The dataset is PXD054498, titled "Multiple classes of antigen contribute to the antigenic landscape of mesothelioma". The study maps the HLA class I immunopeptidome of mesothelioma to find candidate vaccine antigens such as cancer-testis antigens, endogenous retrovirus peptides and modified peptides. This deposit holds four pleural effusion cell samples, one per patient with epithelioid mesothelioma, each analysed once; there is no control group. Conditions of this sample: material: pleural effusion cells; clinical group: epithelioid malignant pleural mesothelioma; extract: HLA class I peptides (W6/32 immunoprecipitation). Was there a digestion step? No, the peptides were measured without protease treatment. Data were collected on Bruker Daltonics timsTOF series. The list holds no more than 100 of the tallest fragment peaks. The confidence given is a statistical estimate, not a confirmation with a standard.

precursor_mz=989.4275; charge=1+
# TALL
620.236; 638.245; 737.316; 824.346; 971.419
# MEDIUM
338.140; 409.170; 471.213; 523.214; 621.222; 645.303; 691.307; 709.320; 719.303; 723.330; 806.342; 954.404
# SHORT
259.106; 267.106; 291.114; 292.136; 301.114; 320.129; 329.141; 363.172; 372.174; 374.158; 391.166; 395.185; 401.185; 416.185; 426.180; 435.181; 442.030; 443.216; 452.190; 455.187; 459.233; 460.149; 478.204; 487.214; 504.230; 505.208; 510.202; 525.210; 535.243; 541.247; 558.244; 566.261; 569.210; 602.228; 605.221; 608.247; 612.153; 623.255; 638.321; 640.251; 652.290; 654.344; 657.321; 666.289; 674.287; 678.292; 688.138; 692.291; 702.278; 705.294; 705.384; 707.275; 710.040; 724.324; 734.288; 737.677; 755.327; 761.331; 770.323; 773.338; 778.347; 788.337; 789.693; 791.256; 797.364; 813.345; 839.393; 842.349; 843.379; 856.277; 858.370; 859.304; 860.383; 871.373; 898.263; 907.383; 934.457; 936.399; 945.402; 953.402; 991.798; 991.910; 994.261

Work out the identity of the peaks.
267.106: b2, 301.114: internal-AND, 329.141: internal-NDV, 338.140: b3, 391.166: b4-18, 409.170: b4, 505.208: b5-18, 523.214: b5, 620.236: b6-18, 621.222: b6-17, 638.245: b6, 652.290: y6, 709.320: a7, 719.303: b7-18, 723.330: y7, 724.324: y7 iso1, 737.316: b7, 806.342: b8-18, 824.346: b8, 860.383: y8, 971.419: p-18

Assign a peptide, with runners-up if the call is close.
#1 EHAANDVSF	0.99

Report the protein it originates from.
Signal transducer and activator of transcription 1-alpha/beta (STAT1, P42224), residues 44 to 52.

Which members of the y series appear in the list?
y6, y7 and y8.

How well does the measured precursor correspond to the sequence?
theoretical_mz=989.4323; error=-4.9 ppm.